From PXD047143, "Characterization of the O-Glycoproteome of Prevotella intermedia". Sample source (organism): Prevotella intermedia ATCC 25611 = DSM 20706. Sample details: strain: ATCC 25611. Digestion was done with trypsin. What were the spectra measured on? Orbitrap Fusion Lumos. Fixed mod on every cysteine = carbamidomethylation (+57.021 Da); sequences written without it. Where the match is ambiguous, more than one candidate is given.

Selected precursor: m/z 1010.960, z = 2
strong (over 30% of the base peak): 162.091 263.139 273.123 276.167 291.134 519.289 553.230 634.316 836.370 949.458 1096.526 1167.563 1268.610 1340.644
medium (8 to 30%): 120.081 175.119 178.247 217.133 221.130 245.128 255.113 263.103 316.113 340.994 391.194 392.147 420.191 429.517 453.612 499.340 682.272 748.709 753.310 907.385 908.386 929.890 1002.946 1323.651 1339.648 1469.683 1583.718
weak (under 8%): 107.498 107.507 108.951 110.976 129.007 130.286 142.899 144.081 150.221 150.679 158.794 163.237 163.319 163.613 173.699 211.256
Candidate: [+42.0106]-FTFDEATAFISDDKDTR (highly likely, 85%)
Modified residues: acetylation on the N-terminus
Share of listed intensity explained: 78%
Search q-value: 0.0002
Order not shown by the fragments: F1-T2, S11-D12
Peak labels:
F immonium 120.081
a1 162.091
y1 175.119
internal-FD 263.103
a2 263.139
b2-18 273.123
y2 276.167
b2 291.134
internal-DEA 316.113
y3 391.194
internal-FDE 392.147
b3-18 420.191
y4 519.289
b4 553.230
y5 634.316
b5 682.272
b6 753.310
y7 836.370
b8-18 907.385
b8-18 13C 908.386
y8 949.458
y9 1096.526
y10 1167.563
y11 1268.610
y12 1339.648
y12 13C 1340.644
y14 1583.718